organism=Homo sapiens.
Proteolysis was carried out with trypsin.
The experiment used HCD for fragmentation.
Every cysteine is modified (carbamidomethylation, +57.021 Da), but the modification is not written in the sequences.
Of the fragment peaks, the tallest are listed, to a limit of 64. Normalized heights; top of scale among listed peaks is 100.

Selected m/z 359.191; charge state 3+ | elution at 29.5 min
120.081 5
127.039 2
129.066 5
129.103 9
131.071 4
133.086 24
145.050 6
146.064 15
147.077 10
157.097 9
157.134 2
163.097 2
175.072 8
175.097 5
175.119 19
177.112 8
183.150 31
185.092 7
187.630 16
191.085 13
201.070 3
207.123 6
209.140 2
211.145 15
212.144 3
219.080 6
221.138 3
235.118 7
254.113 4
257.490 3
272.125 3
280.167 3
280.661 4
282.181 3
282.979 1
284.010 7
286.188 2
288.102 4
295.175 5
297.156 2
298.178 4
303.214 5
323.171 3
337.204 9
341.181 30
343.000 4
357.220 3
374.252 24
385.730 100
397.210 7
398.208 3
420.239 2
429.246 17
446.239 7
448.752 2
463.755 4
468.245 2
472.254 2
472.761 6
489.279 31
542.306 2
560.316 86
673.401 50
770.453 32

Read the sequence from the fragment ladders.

The precursor m/z of 359.191 at charge 3+ translates to a neutral mass of 1074.551 Da.

y fragments, read from the C-terminus, starting with one water and one proton (19.018):
y1 175.119: +156.101 = R
y2 303.214: +128.095 = K
y3 374.252: +71.038 = A
y4 489.279: +115.027 = D
y5 560.316: +71.037 = A
y6 673.401: +113.085 = L/I
y7 770.453: +97.052 = P
Intact peptide (MH+) less the final y ion: 305.11 = a stretch that the mass alone does not identify

So far the sequence reads [305.11]PLADAKR, with masses in place of the unread parts. L stands for leucine or isoleucine, which have the same mass.

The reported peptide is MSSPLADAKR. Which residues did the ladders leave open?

The gap of 305.11 is MSS, calculated 305.105.
Total: 1074.549 Da calculated, 1074.551 Da from the precursor.

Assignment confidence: confident
Annotation: y7²⁺ (385.730) | y5 (560.316) | y6 (673.401) | y7 (770.453) | PL-CO internal (183.150) | y4 (489.279) | y3 (374.252) | y1 (175.119) | y8²⁺ (429.246) | y3²⁺ (187.630) | PL internal (211.145) | a2 (191.085) | SS-CO internal (147.077) | y6²⁺ (337.204) | SP-CO internal (157.097) | SS internal (175.072) | SP internal (185.092) | PLAD internal (397.210) | b2 (219.080) | y9²⁺ (472.761) | y2 (303.214) | SPL internal (298.178) | y5²⁺ (280.661) | SSP-H2O internal (254.113) | y9-H2O²⁺ (463.755) | b3-H2O (288.102) | PLA internal (282.181) | y7³⁺ (257.490) | b2-H2O (201.070) | SPL-H2O internal (280.167) | SSP internal (272.125) | PLADA internal (468.245) | y2-NH3 (286.188) | y4-NH3 (472.254) | y8-H2O²⁺ (420.239) | y5-H2O (542.306)